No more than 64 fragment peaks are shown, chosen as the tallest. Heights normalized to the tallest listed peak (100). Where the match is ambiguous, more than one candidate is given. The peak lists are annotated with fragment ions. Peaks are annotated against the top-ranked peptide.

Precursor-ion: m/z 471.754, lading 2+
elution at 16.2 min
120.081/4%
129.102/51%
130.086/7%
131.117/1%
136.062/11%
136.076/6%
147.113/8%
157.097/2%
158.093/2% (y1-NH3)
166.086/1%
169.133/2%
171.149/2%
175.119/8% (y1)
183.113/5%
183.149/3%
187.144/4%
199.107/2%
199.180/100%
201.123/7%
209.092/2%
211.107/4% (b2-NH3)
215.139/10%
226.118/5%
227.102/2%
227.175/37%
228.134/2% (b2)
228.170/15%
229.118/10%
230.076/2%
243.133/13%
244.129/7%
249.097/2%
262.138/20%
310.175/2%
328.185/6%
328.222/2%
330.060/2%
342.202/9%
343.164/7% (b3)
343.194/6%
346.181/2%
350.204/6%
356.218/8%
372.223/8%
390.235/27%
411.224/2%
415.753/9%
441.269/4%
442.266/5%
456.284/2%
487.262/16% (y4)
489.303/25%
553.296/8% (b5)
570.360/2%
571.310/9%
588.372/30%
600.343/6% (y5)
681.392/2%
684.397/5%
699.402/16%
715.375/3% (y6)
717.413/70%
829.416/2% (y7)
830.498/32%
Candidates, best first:
1) LNDLPSQR: good
PTMs: none
Chemical formula: C39H67N13O14
Theoretical neutral mass: 941.4930 Da
Precursor neutral mass: 941.493 Da
Order not fixed by the main ion series: S6-Q7

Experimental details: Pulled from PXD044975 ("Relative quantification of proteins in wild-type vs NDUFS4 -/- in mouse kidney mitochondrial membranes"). Derived from Mus musculus. Recorded for this sample: material: kidney mitochondrial membranes; genotype: wild type; health: healthy; time: age 4-5 weeks. Proteins were subjected to digestion with trypsin. The measurements used Q Exactive HF as the mass spectrometer and HCD for fragmentation.